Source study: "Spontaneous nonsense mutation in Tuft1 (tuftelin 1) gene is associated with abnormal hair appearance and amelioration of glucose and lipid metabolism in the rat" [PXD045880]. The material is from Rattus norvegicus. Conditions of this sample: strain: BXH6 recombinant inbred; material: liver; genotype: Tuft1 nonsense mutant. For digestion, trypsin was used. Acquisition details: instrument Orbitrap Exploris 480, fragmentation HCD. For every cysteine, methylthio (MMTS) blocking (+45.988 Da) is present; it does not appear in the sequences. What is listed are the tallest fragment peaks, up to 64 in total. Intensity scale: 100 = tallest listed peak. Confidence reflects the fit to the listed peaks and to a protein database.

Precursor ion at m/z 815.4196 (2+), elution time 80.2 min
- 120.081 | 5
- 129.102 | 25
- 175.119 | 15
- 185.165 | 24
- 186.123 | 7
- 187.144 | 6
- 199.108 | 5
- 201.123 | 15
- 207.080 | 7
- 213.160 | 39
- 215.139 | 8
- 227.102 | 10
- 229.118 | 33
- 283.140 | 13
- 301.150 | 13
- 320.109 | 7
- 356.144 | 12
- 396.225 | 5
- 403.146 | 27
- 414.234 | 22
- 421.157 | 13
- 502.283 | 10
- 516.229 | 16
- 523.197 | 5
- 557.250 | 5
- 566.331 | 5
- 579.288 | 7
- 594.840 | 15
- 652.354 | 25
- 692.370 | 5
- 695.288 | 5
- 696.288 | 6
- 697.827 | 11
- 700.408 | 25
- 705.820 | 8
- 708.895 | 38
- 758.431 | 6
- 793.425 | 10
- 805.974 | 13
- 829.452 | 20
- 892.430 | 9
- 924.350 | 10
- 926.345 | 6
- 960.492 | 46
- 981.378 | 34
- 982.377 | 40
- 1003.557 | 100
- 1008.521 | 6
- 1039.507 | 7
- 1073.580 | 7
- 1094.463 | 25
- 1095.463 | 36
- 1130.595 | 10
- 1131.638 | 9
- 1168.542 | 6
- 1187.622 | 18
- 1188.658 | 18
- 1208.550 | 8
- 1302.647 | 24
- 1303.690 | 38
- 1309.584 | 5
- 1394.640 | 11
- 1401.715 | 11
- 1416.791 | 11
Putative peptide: VEVDGGIMEGGGQILR [0.99]
Modified residues: none; Formula: C68H116N20O24S; Monoisotopic mass: 1628.8192 Da; Precursor error: +3.3 ppm; Matched intensity: 22%; Cleavages seen: 9 of 15; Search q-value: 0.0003; From protein: RNA 3'-terminal phosphate cyclase (Rtca, A0A8I6AF49); Position in protein: 6-21
Explained peaks: 175.12: y1; 201.12: a2; 229.12: b2; 557.25: b6; 700.41: y7; 829.45: y8; 960.49: y9; 1073.58: y10; 1130.60: y11; 1187.62: y12; 1302.65: y13; 1401.72: y14